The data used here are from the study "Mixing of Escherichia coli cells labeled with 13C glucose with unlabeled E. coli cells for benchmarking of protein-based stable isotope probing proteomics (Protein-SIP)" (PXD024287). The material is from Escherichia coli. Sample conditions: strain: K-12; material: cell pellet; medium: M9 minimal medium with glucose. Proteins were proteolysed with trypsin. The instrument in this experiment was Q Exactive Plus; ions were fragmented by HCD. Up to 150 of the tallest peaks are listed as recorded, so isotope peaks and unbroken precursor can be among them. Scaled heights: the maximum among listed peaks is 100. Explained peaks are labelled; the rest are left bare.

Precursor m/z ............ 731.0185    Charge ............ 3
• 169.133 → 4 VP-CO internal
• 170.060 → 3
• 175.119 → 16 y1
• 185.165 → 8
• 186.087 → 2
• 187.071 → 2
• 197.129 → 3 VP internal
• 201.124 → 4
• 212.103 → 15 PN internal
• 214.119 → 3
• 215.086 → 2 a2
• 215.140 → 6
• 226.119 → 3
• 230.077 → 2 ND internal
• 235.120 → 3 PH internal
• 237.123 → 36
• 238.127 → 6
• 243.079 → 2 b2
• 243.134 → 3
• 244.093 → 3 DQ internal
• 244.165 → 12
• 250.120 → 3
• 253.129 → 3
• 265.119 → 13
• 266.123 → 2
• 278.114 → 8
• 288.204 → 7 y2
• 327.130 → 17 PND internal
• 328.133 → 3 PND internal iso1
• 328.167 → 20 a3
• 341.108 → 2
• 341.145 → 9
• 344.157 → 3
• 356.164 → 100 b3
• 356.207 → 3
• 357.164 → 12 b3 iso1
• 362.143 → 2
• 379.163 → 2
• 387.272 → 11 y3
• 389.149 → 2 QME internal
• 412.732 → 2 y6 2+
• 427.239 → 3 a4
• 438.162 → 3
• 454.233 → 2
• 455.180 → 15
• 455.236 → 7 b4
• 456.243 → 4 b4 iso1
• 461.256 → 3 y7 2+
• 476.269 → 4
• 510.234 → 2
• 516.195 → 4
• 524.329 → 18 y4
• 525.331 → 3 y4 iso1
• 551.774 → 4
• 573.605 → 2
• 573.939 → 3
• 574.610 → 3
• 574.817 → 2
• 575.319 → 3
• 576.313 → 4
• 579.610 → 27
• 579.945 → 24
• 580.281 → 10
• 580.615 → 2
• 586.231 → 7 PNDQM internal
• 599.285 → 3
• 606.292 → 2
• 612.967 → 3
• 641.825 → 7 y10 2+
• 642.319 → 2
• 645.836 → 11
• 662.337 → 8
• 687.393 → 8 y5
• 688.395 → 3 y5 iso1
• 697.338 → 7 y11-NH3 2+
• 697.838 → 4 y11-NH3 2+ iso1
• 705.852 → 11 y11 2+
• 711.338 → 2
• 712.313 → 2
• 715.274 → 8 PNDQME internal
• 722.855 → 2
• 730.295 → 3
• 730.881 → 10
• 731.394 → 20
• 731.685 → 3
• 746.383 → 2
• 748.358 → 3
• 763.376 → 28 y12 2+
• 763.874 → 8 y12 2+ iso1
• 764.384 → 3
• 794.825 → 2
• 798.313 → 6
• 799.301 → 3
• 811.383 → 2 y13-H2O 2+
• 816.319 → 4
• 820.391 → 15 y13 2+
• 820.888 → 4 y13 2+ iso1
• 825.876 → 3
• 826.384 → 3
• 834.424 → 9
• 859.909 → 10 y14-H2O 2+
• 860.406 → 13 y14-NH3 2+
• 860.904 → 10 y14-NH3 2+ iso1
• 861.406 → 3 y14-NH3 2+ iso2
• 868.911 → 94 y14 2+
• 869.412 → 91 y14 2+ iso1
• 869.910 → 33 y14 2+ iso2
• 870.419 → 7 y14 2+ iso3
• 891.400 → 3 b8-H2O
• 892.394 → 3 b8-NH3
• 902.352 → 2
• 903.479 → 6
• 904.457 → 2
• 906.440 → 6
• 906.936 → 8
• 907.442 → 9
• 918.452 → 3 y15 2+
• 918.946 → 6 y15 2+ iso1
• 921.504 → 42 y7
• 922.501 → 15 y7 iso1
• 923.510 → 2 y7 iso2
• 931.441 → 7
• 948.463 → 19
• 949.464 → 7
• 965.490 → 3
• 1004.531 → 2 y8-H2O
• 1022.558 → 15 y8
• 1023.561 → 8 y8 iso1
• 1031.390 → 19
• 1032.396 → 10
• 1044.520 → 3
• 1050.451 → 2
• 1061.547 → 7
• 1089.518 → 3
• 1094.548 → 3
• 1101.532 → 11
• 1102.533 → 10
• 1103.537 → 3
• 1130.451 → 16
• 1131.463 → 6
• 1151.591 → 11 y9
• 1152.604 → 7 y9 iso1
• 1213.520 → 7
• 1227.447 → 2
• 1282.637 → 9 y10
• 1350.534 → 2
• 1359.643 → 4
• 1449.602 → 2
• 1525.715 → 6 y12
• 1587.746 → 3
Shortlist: {"C[+39.9949]VIVPNDQMETPHYHVLR": "medium"}